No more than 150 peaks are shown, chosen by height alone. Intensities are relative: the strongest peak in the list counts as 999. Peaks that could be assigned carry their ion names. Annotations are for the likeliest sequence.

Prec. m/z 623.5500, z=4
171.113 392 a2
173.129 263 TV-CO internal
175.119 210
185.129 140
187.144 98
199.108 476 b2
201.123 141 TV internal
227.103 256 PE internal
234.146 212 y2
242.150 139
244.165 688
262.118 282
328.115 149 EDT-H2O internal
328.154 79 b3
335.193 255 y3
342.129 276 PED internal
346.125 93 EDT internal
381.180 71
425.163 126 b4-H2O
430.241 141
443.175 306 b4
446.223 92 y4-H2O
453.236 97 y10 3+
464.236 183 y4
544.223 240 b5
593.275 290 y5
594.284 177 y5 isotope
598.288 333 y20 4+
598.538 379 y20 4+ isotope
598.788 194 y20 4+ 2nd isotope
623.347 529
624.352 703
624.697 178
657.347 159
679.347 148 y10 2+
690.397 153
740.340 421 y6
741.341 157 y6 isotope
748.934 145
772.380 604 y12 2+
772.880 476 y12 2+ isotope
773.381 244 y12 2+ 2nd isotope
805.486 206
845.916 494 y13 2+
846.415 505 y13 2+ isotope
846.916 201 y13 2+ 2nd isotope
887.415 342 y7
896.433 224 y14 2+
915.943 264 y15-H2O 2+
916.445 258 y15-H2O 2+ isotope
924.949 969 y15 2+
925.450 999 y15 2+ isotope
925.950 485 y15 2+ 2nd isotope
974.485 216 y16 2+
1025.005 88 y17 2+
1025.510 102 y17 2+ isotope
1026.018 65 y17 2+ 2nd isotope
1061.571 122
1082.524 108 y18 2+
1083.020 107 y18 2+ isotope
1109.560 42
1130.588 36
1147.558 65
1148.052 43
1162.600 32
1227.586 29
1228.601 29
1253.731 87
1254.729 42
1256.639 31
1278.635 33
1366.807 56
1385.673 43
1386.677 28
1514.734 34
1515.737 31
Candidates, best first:
- TPEDTVGTFADRWKFFEETSK [very high, 99%]
Formula: C113H163N27O37
Mass error: +0.2 ppm
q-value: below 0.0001
Precursor neutral mass: 2490.171 Da
Order not fixed by the main ion series: A10-D11, R12-K14, S20-K21

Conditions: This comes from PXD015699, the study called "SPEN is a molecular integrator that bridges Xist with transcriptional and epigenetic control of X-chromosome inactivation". Taxonomy: Mus musculus. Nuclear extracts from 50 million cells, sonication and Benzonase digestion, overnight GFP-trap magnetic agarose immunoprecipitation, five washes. Experimental condition: material: nuclear extract; extract: GFP-trap immunoprecipitate. For digestion, trypsin was used. Instrument: Q Exactive HF-X; fragmentation: HCD.